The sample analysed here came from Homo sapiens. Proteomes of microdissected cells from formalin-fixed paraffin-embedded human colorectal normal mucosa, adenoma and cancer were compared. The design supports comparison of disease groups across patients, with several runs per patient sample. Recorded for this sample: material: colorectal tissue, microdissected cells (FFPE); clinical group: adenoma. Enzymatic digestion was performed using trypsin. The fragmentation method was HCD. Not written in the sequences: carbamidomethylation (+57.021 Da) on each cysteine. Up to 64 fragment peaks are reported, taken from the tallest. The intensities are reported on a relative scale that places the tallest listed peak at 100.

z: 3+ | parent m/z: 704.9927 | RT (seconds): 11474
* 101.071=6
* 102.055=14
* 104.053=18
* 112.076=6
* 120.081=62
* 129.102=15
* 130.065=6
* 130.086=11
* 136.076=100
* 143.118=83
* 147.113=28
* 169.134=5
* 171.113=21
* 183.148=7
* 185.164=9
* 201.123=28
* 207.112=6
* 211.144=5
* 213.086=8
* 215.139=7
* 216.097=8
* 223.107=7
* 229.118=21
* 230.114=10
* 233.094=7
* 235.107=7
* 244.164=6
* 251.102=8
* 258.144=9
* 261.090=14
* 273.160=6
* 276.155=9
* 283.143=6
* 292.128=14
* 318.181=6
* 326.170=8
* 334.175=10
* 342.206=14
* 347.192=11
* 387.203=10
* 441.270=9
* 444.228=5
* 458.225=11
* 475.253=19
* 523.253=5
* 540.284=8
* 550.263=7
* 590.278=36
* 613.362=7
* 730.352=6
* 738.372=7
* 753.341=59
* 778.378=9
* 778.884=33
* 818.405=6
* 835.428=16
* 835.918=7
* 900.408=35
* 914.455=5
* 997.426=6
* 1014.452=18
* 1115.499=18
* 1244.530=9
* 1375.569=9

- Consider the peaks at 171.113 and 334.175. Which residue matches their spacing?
  gap=163.062; residue=tyrosine (Y); residue mass=163.063

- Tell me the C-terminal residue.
  Lysine, symbol K.

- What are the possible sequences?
  1. GIYSFGLMETNFYDQAEK - very high

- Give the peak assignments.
  147.113	y1
276.155	y2
347.192	y3
475.253	y4
590.278	y5
753.341	y6
900.408	y7
1014.452	y8
1115.499	y9
1244.530	y10
171.113	b2
334.175	b3
129.102	y1-H2O
130.086	y1-NH3
258.144	y2-H2O
458.225	y4-NH3
997.426	y8-NH3
550.263	b5-H2O
143.118	a2
207.112	int SF-CO
216.097	int TN
223.107	int YS-CO
233.094	int ME-CO
235.107	int SF
251.102	int YS
261.090	int ME
292.128	int SFG
318.181	int FGL
101.071	imm(Q)
102.055	imm(E)
104.053	imm(M)
120.081	imm(F)
136.076	imm(Y)

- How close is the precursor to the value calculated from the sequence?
  Referenced to the computed m/z of 704.9909, the error is +2.5 ppm.

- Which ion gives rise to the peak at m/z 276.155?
  Peak at m/z 276.155, assigned y2: the last 2 residues (EK), charge 1+.